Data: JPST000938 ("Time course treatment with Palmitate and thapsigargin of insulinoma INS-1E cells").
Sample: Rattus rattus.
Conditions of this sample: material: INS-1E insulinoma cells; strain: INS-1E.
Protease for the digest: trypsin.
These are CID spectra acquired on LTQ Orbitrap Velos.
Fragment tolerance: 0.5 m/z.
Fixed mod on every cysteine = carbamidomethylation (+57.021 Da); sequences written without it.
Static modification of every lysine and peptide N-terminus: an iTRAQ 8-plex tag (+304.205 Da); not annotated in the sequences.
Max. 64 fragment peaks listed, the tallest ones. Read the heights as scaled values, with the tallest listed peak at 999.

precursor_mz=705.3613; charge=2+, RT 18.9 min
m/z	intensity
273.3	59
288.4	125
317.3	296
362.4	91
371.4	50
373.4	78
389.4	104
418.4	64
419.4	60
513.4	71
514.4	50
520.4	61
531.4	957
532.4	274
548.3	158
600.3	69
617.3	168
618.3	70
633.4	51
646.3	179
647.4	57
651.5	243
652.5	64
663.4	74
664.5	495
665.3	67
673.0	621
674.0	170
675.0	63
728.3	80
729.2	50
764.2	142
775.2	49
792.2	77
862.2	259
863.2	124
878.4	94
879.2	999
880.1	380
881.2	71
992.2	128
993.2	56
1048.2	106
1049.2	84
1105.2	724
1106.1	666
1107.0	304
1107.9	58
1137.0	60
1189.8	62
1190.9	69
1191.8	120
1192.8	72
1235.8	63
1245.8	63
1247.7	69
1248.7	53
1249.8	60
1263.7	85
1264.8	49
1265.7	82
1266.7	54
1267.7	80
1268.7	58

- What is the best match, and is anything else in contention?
  GGESEDISGVR (0.99)

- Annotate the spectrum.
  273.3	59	unknown
288.4	125	unknown
317.3	296	unknown
362.4	91	unknown
371.4	50	unknown
373.4	78	unknown
389.4	104	unknown
418.4	64	unknown
419.4	60	unknown
513.4	71	unknown
514.4	50	unknown
520.4	61	unknown
531.4	957	y(5)
532.4	274	y(5) 13C
548.3	158	b(3)
600.3	69	unknown
617.3	168	b(4)-18
618.3	70	b(4)-18 13C
633.4	51	unknown
646.3	179	y(6)
647.4	57	y(6) 13C
651.5	243	unknown
652.5	64	unknown
663.4	74	unknown
664.5	495	unknown
665.3	67	unknown
673.0	621	unknown
674.0	170	unknown
675.0	63	unknown
728.3	80	unknown
729.2	50	unknown
764.2	142	b(5)
775.2	49	y(7)
792.2	77	unknown
862.2	259	y(8)
863.2	124	y(8) 13C
878.4	94	unknown
879.2	999	b(6)
880.1	380	b(6) 13C
881.2	71	unknown
992.2	128	b(7)
993.2	56	b(7) 13C
1048.2	106	y(10)
1049.2	84	y(10) 13C
1105.2	724	unknown
1106.1	666	unknown
1107.0	304	unknown
1107.9	58	unknown
1137.0	60	unknown
1189.8	62	unknown
1190.9	69	unknown
1191.8	120	unknown
1192.8	72	unknown
1235.8	63	unknown
1245.8	63	unknown
1247.7	69	unknown
1248.7	53	unknown
1249.8	60	unknown
1263.7	85	unknown
1264.8	49	unknown
1265.7	82	unknown
1266.7	54	unknown
1267.7	80	unknown
1268.7	58	unknown

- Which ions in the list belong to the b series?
  b3, b5, b6 and b7.

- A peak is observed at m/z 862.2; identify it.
  At m/z 862.2 the ion is y(8), which denotes the last 8 residues (SEDISGVR), charge 1+.